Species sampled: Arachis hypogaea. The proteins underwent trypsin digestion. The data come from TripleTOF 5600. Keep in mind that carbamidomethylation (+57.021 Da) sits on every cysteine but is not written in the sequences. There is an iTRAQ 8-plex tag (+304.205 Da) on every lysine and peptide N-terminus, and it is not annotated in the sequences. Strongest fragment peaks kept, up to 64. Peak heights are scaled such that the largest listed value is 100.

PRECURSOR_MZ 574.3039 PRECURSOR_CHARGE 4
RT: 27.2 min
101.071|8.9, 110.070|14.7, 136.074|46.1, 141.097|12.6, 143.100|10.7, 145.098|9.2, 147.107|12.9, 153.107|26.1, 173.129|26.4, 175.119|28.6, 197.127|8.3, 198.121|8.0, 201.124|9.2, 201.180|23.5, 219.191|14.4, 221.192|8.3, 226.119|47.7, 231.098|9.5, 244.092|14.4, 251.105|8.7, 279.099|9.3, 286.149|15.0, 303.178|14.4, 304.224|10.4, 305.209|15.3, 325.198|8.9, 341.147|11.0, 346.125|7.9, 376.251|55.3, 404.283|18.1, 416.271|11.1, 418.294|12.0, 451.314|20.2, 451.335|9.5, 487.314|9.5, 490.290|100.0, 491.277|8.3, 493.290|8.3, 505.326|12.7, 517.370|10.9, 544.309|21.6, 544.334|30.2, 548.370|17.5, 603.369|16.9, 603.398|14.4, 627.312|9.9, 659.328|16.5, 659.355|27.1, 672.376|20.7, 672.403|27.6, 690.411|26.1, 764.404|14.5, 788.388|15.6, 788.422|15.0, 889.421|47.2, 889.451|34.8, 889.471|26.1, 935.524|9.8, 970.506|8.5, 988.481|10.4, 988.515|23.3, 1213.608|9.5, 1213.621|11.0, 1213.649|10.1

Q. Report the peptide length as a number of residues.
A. It contains 17 residues.

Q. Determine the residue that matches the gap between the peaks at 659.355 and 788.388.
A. It works out to 129.033, which fits glutamate (E) (residue mass 129.043).

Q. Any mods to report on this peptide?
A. No, none.

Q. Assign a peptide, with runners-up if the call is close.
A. ANLSIYDPQVTEDQIQR 99%

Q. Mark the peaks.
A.
175.12  y1
303.18  y2
659.36  y5
788.39  y6
889.45  y7
988.52  y8
1213.62  y10
376.25  b1
490.29  b2
603.37  b3
690.41  b4
286.15  y2-NH3
970.51  y8-H2O
672.40  b4-H2O
341.15  int DPQ
346.13  int TED
101.07  immonium Q
136.07  immonium Y

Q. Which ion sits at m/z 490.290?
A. m/z 490.290 represents b2, namely the first 2 residues (AN), charge 1+.

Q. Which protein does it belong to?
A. UDP-glucose 6-dehydrogenase (Ahy_A04g017558, A0A445DBF2), residues 368 to 384.

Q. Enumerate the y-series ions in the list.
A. y1, y2, y5, y6, y7, y8 and y10.

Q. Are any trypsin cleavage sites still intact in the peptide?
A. It has none.